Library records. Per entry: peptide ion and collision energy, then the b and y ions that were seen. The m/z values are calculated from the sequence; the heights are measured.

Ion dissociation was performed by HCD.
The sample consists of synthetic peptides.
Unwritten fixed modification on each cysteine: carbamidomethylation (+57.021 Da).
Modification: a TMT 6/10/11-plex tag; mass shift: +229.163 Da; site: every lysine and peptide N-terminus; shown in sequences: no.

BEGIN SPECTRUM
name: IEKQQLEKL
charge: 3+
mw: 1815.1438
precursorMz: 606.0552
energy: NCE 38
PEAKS
132.102 | 2 [y1]; 343.254 | 59 [b1];
415.281 | 42 [b3++]; 472.297 | 44 [b2];
479.310 | 58 [b4++]; 489.360 | 63 [y2];
543.340 | 100 [b5++]; 599.882 | 56 [b6++];
618.402 | 66 [y3]; 664.403 | 66 [b7++];
672.934 | 64 [y7++]; 731.486 | 46 [y4];
737.456 | 75 [y8++]; 859.545 | 20 [y5];
957.613 | 7 [b4]; 987.604 | 14 [y6];
1085.672 | 5 [b5]; 1198.756 | 5 [b6];
1327.799 | 5 [b7]
END SPECTRUM

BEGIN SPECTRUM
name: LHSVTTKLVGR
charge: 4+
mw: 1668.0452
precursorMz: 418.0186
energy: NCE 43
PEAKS
175.119 | 22 [y1]; 232.140 | 11 [y2];
240.660 | 52 [b2++]; 284.176 | 22 [b3++];
331.209 | 11 [y3]; 333.710 | 1 [b4++];
343.254 | 100 [b1]; 397.254 | 1 [y9+++];
401.279 | 8 [y5++]; 409.260 | 4 [b7+++];
444.293 | 13 [y4]; 451.803 | 15 [y6++];
480.313 | 39 [b2]; 502.327 | 29 [y7++];
551.861 | 6 [y8++]; 567.345 | 10 [b3];
595.377 | 4 [y9++]
END SPECTRUM

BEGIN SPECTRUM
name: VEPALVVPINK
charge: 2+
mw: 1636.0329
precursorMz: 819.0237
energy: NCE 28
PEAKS
329.239 | 34 [b1]; 376.276 | 16 [y1];
458.281 | 99 [b2]; 490.319 | 14 [y2];
555.334 | 3 [b3]; 590.387 | 2 [y9++];
626.371 | 12 [b4]; 654.908 | 2 [y10++];
700.456 | 100 [y4]; 739.455 | 23 [b5];
799.524 | 31 [y5]; 838.524 | 35 [b6];
898.592 | 18 [y6]; 937.592 | 57 [b7];
1011.676 | 3 [y7]; 1147.729 | 5 [b9];
1179.766 | 54 [y9]; 1261.772 | 3 [b10];
1308.809 | 13 [y10]
END SPECTRUM

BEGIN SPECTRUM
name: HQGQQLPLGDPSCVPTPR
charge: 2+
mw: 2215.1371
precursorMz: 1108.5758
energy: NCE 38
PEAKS
175.119 | 3 [y1]; 272.172 | 5 [y2];
367.229 | 24 [b1]; 470.272 | 9 [y4];
495.288 | 16 [b2]; 552.309 | 6 [b3];
569.341 | 7 [y5]; 680.368 | 12 [b4];
729.371 | 1 [y6]; 808.426 | 24 [b5];
913.456 | 100 [y8]; 921.510 | 17 [b6];
1085.504 | 2 [y10]; 1131.647 | 1 [b8];
1188.669 | 1 [b9]; 1295.641 | 9 [y12];
1303.696 | 10 [b10]; 1408.725 | 1 [y13];
1721.864 | 1 [y16]
END SPECTRUM

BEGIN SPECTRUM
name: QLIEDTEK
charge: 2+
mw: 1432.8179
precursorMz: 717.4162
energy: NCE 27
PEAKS
358.229 | 79 [b1]; 376.276 | 59 [y1];
471.313 | 57 [b2]; 505.318 | 11 [y2];
584.397 | 51 [b3]; 606.366 | 100 [y3];
713.440 | 34 [b4]; 721.393 | 37 [y4];
828.466 | 82 [b5]; 850.436 | 53 [y5];
929.514 | 4 [b6]; 963.520 | 34 [y6];
1058.557 | 18 [b7]; 1076.604 | 41 [y7]
END SPECTRUM

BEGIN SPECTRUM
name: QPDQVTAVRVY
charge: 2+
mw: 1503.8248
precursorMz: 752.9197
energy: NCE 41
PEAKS
182.081 | 8 [y1]; 281.150 | 4 [y2];
358.229 | 100 [b1]; 437.251 | 13 [y3];
455.282 | 3 [b2]; 536.319 | 8 [y4];
570.308 | 57 [b3]; 607.356 | 13 [y5];
612.849 | 10 [b9++]; 698.367 | 56 [b4];
708.404 | 16 [y6]; 797.435 | 19 [b5];
807.472 | 13 [y7]; 898.483 | 17 [b6];
935.531 | 96 [y8]; 969.520 | 17 [b7];
1050.558 | 15 [y9]; 1068.589 | 8 [b8];
1147.611 | 82 [y10]
END SPECTRUM

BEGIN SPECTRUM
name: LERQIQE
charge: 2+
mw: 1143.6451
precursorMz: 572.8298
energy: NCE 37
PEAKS
148.060 | 14 [y1]; 276.119 | 26 [y2];
343.254 | 31 [b1]; 378.732 | 56 [b4++];
389.203 | 4 [y3]; 435.274 | 29 [b5++];
472.297 | 44 [b2]; 499.303 | 100 [b6++];
628.398 | 37 [b3]; 673.363 | 23 [y5];
756.457 | 9 [b4]; 802.405 | 21 [y6];
869.541 | 11 [b5]
END SPECTRUM

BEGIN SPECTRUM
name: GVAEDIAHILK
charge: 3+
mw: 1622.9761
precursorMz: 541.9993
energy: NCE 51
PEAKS
287.192 | 13 [b1]; 376.276 | 23 [y1];
386.260 | 22 [b2]; 457.297 | 18 [b3];
489.360 | 31 [y2]; 586.340 | 17 [b4];
602.444 | 11 [y3]; 701.367 | 100 [b5];
739.503 | 1 [y4]; 814.451 | 11 [b6];
885.488 | 5 [b7]
END SPECTRUM

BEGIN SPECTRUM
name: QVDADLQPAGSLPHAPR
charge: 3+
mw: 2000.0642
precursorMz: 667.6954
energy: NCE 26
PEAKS
175.119 | 7 [y1]; 240.638 | 2 [y4++];
272.172 | 7 [y2]; 289.164 | 6 [y5++];
343.209 | 6 [y3]; 358.229 | 9 [b1];
417.733 | 2 [y8++]; 453.251 | 2 [y9++];
457.297 | 8 [b2]; 480.268 | 4 [y4];
501.778 | 13 [y10++]; 572.324 | 20 [b3];
577.320 | 33 [y5]; 643.361 | 10 [b4];
690.405 | 5 [y6]; 758.388 | 100 [b5];
777.437 | 6 [y7]; 834.458 | 22 [y8];
871.472 | 26 [b6]; 905.495 | 15 [y9];
999.531 | 25 [b7]; 1002.548 | 73 [y10];
1130.607 | 2 [y11]
END SPECTRUM

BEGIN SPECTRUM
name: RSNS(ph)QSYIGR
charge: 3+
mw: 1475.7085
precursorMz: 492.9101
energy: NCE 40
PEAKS
175.119 | 100 [y1]; 193.639 | 25 [b1++];
232.140 | 57 [y2]; 237.155 | 28 [b2++];
254.648 | 6 [y4++]; 294.177 | 33 [b3++];
345.224 | 73 [y3]; 386.271 | 9 [b1];
473.303 | 8 [b2]; 508.288 | 63 [y4];
587.346 | 11 [b3]; 595.320 | 96 [y5];
723.378 | 27 [y6]
END SPECTRUM

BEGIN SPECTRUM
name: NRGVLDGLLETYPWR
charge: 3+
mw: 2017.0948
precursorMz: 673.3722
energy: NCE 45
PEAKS
175.119 | 98 [y1]; 229.629 | 3 [y3++];
250.661 | 17 [b2++]; 279.172 | 13 [b3++];
328.706 | 8 [b4++]; 344.213 | 9 [b1];
361.198 | 5 [y2]; 385.248 | 8 [b5++];
442.761 | 100 [b6++]; 458.251 | 37 [y3];
471.272 | 47 [b7++]; 500.314 | 6 [b2];
527.814 | 42 [b8++]; 557.336 | 3 [b3];
584.356 | 23 [b9++]; 621.314 | 16 [y4];
648.877 | 21 [b10++]; 656.404 | 9 [b4];
699.401 | 4 [b11++]; 722.362 | 34 [y5];
769.488 | 6 [b5]; 851.405 | 24 [y6];
884.515 | 39 [b6]; 941.537 | 26 [b7];
964.489 | 19 [y7]; 1054.621 | 14 [b8];
1077.573 | 2 [y8]; 1134.594 | 18 [y9];
1167.705 | 4 [b9]; 1249.621 | 5 [y10];
1296.747 | 4 [b10]; 1362.705 | 3 [y11];
1518.795 | 2 [y13]
END SPECTRUM

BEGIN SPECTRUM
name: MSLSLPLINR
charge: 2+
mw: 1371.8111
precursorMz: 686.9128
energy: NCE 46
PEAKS
175.119 | 64 [y1]; 289.162 | 15 [y2];
361.211 | 35 [b1]; 402.246 | 9 [y3];
448.243 | 43 [b2]; 515.330 | 5 [y4];
561.327 | 39 [b3]; 612.383 | 27 [y5];
648.359 | 100 [b4]; 725.467 | 6 [y6];
761.443 | 53 [b5]; 812.499 | 8 [y7];
858.496 | 5 [b6]; 925.583 | 5 [y8];
971.580 | 4 [b7]; 1012.615 | 8 [y9]
END SPECTRUM

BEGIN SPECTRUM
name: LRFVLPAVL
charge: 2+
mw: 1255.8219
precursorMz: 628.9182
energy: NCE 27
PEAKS
132.102 | 2 [y1]; 231.170 | 7 [y2];
399.260 | 12 [y4]; 429.792 | 7 [b5++];
478.318 | 6 [b6++]; 512.344 | 1 [y5];
513.837 | 26 [b7++]; 563.371 | 100 [b8++];
745.492 | 2 [b4]; 858.576 | 10 [b5];
1026.666 | 7 [b7]; 1125.735 | 2 [b8]
END SPECTRUM